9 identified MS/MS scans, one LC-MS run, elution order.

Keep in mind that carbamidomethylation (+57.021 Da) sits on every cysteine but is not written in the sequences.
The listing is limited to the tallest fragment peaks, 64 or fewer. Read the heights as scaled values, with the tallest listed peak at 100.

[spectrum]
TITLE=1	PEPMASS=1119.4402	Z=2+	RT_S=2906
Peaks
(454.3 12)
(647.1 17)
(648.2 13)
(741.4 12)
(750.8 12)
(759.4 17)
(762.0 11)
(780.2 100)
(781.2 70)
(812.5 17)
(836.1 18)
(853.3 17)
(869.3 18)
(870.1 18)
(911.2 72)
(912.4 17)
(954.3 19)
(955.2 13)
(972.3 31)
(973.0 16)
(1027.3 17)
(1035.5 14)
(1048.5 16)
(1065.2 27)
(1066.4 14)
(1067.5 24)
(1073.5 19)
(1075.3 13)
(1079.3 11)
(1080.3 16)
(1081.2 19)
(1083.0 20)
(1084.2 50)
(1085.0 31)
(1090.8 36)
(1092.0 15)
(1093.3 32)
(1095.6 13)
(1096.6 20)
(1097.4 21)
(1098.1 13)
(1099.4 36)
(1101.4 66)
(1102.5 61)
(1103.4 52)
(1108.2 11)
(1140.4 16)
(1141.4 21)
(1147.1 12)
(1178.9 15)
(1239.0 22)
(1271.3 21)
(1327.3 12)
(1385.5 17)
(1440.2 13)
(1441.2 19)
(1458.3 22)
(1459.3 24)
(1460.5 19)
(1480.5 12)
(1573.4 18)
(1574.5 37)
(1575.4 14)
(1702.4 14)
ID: MYGGGAGAGMNMGGDMPGGDYSGK [0.90]
Mass error: +0.6 ppm
Interpreted peaks:
780.2  y8+
911.2  y9+
972.3  y22++
1459.3  b16+ 13C
1458.3  b16+
1271.3  y13+
1081.2  b12-NH3+
1573.4  y16+
1385.5  y14+
853.3  b10+
647.1  b8-H2O+
912.4  y9+ 13C
1140.4  y12+
1080.3  b12-H2O+
1327.3  b15+

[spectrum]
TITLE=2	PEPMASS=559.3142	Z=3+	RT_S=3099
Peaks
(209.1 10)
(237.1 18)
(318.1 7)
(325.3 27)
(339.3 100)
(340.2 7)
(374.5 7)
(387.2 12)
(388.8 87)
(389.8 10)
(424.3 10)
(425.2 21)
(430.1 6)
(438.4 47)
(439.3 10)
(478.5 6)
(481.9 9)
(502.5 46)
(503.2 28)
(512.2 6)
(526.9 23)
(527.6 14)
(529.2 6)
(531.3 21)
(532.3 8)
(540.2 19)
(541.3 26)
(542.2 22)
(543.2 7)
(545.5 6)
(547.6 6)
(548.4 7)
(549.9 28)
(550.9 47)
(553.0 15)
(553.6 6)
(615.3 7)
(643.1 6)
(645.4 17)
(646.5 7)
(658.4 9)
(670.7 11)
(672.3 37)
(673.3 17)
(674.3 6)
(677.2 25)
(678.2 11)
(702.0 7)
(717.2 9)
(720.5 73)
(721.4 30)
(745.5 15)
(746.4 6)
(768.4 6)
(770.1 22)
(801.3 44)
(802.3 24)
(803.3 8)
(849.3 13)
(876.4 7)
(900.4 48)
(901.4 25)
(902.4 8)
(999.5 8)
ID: HVVFGHVVEGLDIVR [0.99]
Mass error: +0.1 ppm
Interpreted peaks:
339.3  b6++
388.8  b7++
720.5  y13++
900.4  y8+
438.4  b8++
502.5  b9++
801.3  y7+
672.3  y6+
901.4  y8+ 13C
677.2  b6+
802.3  y7+ 13C
770.1  y14++
531.3  b10++
540.2  b5+
237.1  b2+
673.3  y6+ 13C
645.4  b12++
387.2  y3+
670.7  y12++
678.2  b6+ 13C
209.1  a2+
999.5  y9+
615.3  y5+
702.0  b13++
318.1  b3-H2O+
512.2  a5+

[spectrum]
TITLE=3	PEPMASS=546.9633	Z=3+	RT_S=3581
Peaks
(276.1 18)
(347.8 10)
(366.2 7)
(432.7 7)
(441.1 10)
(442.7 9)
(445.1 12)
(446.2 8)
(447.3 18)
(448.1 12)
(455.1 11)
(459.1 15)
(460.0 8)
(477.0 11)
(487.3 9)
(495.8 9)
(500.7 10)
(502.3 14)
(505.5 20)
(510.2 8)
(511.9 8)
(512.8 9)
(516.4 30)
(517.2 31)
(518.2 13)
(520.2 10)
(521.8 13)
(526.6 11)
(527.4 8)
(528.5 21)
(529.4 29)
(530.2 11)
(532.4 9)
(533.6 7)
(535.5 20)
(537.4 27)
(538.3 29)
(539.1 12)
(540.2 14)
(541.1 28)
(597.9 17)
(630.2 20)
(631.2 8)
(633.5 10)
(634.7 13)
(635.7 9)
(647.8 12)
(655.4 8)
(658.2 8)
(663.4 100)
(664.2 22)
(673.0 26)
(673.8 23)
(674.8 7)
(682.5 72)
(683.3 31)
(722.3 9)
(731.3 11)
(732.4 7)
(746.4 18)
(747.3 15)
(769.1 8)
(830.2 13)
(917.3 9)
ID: FQPHLVWTLDQVR [0.99]
Mass error: +0.2 ppm
Interpreted peaks:
682.5  y11++
517.2  y4+
541.1  precursor-H2O+++
630.2  y5+
276.1  b2+
746.4  y12++
459.1  y7++
518.2  y4+ 13C
731.3  y6+
722.3  b6+
917.3  y7+
631.2  y5+ 13C
510.2  b4+
366.2  y6++

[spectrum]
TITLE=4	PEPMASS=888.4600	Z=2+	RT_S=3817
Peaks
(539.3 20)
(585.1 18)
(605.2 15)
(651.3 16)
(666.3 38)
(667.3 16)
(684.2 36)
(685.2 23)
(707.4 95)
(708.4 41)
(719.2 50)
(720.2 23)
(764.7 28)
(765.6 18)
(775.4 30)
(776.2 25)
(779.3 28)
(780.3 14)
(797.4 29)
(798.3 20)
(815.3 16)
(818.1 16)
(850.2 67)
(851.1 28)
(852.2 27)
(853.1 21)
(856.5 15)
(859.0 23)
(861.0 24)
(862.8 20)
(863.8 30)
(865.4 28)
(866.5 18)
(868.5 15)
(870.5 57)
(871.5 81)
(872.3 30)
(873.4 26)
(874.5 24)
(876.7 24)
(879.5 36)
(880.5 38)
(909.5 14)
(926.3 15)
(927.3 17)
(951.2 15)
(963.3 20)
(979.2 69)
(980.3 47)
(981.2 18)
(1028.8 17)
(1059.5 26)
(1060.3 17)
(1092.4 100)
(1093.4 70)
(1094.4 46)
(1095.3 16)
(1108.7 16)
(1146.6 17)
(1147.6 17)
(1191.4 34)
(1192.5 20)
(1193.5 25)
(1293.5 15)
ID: ILEQTVLEMNEDLTK [0.99]
Mass error: +1.8 ppm
Interpreted peaks:
1092.4  y9+
1093.4  y9+ 13C
979.2  y8+
850.2  y7+
719.2  y6+
980.3  y8+ 13C
666.3  b6-H2O+
879.5  precursor-H2O++
684.2  b6+
1191.4  y10+
775.4  y13++
797.4  b7+
779.3  b7-H2O+
851.1  y7+ 13C
720.2  y6+ 13C
1192.5  y10+ 13C
585.1  b5+
926.3  b8+
605.2  y5+

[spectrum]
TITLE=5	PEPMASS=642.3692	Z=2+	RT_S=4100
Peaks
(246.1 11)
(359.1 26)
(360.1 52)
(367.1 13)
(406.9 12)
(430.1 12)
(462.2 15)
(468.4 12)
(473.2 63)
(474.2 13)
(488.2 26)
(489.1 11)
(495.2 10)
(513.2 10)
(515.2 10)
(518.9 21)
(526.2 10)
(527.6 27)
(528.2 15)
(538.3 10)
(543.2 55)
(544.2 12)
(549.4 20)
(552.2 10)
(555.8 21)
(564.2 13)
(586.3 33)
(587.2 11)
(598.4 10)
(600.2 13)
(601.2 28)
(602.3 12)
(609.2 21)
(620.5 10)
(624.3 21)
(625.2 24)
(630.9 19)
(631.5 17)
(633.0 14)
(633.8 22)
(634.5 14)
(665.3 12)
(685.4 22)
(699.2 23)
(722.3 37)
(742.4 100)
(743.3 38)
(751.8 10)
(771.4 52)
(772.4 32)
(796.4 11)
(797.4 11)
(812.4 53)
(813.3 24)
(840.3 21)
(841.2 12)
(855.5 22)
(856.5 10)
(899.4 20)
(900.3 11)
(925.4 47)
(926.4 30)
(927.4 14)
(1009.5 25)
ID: EAALQGLLELAR [0.99]
Mass error: -0.5 ppm
Interpreted peaks:
771.4  y7+
925.4  b9+
772.4  y7+ 13C
926.4  b9+ 13C
601.2  y5+
488.2  y4+
359.1  y3+
899.4  y8+
367.1  b4-H2O+
665.3  b7-H2O+
602.3  y5+ 13C
246.1  y2+
900.3  y8+ 13C
489.1  y4+ 13C
796.4  b8+
495.2  b5-H2O+
513.2  b5+
552.2  b6-H2O+

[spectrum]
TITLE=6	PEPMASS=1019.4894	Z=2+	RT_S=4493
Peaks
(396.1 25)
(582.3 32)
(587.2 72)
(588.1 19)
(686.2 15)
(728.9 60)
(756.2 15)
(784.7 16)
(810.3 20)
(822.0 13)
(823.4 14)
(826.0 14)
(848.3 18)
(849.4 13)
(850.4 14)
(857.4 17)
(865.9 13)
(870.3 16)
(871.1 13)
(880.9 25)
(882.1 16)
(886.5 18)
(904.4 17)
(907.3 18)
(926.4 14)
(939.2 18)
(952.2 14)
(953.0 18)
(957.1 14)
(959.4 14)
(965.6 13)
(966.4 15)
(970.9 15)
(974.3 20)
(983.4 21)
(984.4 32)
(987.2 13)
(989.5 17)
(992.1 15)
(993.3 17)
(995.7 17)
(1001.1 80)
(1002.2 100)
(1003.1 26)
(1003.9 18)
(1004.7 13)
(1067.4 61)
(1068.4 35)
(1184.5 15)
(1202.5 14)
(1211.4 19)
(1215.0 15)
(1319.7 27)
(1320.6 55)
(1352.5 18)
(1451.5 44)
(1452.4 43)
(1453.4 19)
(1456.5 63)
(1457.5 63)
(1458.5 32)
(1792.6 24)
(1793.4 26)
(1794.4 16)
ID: (-17.03)-QNLGWPYEPFHVPEDVK [0.99]
Mass error: +0.5 ppm
Interpreted peaks:
587.2  y5+
1456.5  y12+
1457.5  y12+ 13C
1067.4  y9+
728.9  y12++
1451.5  b12+
1452.4  b12+ 13C
582.3  b5+
1793.4  b15+ 13C
396.1  b4+
1792.6  b15+
588.1  y5+ 13C
907.3  y15++
1352.5  b11+
686.2  y6+
823.4  y7+
850.4  y14++
822.0  y13++

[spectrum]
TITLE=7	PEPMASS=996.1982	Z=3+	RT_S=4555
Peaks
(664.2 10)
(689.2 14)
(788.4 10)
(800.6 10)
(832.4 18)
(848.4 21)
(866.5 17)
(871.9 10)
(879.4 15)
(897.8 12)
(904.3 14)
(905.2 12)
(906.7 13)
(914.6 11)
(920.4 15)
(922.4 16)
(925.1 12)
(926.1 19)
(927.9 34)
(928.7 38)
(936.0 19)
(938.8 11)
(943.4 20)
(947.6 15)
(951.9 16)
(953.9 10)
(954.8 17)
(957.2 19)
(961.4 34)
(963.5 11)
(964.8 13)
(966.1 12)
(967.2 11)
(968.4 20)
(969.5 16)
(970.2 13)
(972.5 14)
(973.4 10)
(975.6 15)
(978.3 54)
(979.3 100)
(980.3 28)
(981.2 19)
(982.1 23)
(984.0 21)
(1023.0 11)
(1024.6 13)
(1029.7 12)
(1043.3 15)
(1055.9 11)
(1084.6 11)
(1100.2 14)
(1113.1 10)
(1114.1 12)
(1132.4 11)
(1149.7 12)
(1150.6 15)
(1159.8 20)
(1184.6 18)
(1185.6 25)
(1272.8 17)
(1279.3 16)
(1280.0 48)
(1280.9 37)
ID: LSLYTALGGVRPSACLPITLDVGTNNQR [0.90]
Mass error: +0.7 ppm
Interpreted peaks:
928.7  y17++
975.6  b10+
689.2  y6+
1100.2  b21++
1149.7  b22++
1084.6  y20++
1113.1  y21++
788.4  y7+

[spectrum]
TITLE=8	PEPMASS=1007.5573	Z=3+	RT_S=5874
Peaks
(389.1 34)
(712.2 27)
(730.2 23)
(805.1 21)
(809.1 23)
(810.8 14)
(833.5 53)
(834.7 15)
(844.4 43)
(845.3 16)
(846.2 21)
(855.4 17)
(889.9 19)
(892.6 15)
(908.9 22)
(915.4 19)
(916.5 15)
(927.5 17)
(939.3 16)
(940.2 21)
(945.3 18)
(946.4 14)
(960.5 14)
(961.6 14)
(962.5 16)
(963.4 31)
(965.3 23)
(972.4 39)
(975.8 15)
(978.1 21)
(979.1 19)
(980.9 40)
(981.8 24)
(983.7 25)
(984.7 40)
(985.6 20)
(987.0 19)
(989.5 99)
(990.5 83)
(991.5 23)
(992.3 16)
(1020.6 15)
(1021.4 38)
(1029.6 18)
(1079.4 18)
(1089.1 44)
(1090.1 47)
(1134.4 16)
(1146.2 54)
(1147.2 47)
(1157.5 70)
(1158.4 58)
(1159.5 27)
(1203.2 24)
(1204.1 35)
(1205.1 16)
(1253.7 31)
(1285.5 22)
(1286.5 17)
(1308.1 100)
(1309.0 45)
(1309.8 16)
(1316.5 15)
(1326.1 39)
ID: GIDMVTINPAMVIGPLLQPTLNTSAAAIAK [0.90]
Mass error: +1.7 ppm
Interpreted peaks:
1157.5  y12+
1158.4  y12+ 13C
1146.2  y23++
833.5  y17++
1089.1  y22++
844.4  b8+
980.9  b19++
730.2  b7+
1285.5  y13+
805.1  y16++
889.9  y18++
1286.5  y13+ 13C
845.3  b8+ 13C

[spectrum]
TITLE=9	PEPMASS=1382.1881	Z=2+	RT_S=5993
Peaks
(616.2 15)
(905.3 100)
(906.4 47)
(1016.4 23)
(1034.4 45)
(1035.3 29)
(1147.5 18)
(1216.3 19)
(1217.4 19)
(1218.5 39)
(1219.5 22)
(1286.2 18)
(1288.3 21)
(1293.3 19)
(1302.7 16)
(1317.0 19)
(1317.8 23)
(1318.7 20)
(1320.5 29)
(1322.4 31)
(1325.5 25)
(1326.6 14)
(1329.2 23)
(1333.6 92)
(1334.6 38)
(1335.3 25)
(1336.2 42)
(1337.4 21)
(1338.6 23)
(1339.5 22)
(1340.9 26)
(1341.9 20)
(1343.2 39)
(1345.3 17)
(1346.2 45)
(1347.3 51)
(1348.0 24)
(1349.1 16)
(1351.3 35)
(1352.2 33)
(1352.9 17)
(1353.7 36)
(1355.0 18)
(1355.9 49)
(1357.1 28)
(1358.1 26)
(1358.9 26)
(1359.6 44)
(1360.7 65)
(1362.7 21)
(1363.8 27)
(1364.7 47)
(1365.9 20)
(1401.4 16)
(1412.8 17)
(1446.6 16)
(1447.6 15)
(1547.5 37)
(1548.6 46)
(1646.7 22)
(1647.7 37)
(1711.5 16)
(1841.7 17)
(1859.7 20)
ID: NFGTTISPWIVTLDALEPFACDAPK [0.90]
Mass error: -0.3 ppm
Interpreted peaks:
905.3  y8+
1333.6  y12+
906.4  y8+ 13C
1034.4  y9+
1218.5  y11+
1334.6  y12+ 13C
1035.3  y9+ 13C
1016.4  y9-H2O+
1646.7  y15+
1219.5  y11+ 13C
1147.5  y10+
1412.8  b13-H2O+
1446.6  y13+
1447.6  y13+ 13C
616.2  b6-H2O+

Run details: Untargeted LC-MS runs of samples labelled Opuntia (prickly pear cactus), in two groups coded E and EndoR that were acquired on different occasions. Digestion of the proteins employed trypsin. The method of fragmentation was CID. MS2 resolution: low (0.5 m/z tolerance).